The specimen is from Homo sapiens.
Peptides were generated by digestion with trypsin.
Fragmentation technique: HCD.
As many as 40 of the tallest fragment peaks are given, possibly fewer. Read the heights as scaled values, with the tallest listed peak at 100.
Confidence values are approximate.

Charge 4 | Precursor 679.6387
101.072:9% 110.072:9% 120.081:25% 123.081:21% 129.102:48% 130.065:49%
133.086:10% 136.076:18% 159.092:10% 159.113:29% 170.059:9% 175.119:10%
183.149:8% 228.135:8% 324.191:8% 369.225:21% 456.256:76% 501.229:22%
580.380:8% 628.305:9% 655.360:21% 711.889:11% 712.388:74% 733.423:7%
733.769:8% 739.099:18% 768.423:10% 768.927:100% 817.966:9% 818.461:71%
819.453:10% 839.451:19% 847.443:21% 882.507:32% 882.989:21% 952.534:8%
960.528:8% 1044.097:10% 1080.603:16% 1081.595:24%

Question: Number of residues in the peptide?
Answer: The peptide is 25 residues long.

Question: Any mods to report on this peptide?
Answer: Yes, namely deamidation on N21.

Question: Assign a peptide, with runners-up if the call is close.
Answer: GDTNIKPILQVINIRPITTGN(deam)SPPR
Reliability: 99%
Not ruled out: n/a

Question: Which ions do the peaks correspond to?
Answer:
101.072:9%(immonium Q) 110.072:9%(unknown) 120.081:25%(unknown) 123.081:21%(unknown) 129.102:48%(unknown) 130.065:49%(unknown)
133.086:10%(unknown) 136.076:18%(unknown) 159.092:10%(unknown) 159.113:29%(unknown) 170.059:9%(unknown) 175.119:10%(y1)
183.149:8%(unknown) 228.135:8%(int. NI) 324.191:8%(unknown) 369.225:21%(y3) 456.256:76%(y4) 501.229:22%(b5)
580.380:8%(unknown) 628.305:9%(y6) 655.360:21%(y12^2+) 711.889:11%(unknown) 712.388:74%(y13^2+) 733.423:7%(unknown)
733.769:8%(unknown) 739.099:18%(y20^3+) 768.423:10%(unknown) 768.927:100%(y14^2+) 817.966:9%(unknown) 818.461:71%(y15^2+)
819.453:10%(unknown) 839.451:19%(b8) 847.443:21%(unknown) 882.507:32%(y16^2+) 882.989:21%(unknown) 952.534:8%(b9)
960.528:8%(unknown) 1044.097:10%(y19^2+) 1080.603:16%(b10) 1081.595:24%(unknown)

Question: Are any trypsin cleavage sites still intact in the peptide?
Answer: None were missed.

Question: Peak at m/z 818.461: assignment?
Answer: m/z 818.461, ion y15^2+, the last 15 residues (VINIRPITTGNSPPR), charge 2+.

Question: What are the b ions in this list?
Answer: b5, b8, b9 and b10.

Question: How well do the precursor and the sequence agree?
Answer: The calculated m/z is 679.6343, so the error is +6.5 ppm.